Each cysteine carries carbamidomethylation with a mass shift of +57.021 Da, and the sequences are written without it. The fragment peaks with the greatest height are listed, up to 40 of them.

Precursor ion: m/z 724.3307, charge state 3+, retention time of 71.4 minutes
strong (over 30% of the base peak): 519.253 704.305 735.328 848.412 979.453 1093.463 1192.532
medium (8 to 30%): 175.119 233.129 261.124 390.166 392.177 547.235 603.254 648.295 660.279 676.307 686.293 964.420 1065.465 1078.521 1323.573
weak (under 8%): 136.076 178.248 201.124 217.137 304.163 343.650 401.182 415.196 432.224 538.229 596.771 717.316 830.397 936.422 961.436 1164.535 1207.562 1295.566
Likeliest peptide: REEGMTPYEVMLSESQER, probability 99%
Modifications: none | Calculated monoisotopic mass: 2169.9671 Da | Precursor mass error: +1.5 ppm | Matched intensity: 97% | Bond coverage: 14 of 17 | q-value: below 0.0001 | Neutral mass: 2169.970 Da
Fragment matches:
- 175.119: y(1)
- 304.163: y(2)
- 432.224: y(3)
- 519.253: y(4)
- 648.295: y(5)
- 735.328: y(6)
- 848.412: y(7)
- 979.453: y(8)
- 1078.521: y(9)
- 1207.562: y(10)
- 415.196: b(3)
- 603.254: b(5)
- 704.305: b(6)
- 401.182: b(7) 2+
- 964.420: b(8)
- 1093.463: b(9)
- 547.235: b(9) 2+
- 1192.532: b(10)
- 596.771: b(10) 2+
- 1323.573: b(11)
- 717.316: y(6)-H2O
- 830.397: y(7)-H2O
- 961.436: y(8)-H2O
- 686.293: b(6)-H2O
- 343.650: b(6)-H2O 2+
- 392.177: b(7)-H2O 2+
- 538.229: b(9)-H2O 2+
- 676.307: a(6)
- 936.422: a(8)
- 1065.465: a(9)
- 1164.535: a(10)
- 201.124: int(LS)
- 233.129: int(PY-CO)
- 261.124: int(PY)
- 390.166: int(PYE)
- 136.076: imm Y

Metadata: Derived from Moorella thermoacetica ATCC 39073. Sample details: strain: ATCC 39073. Proteins were digested with trypsin. The spectra come from Orbitrap Fusion Lumos, and fragmentation was by HCD.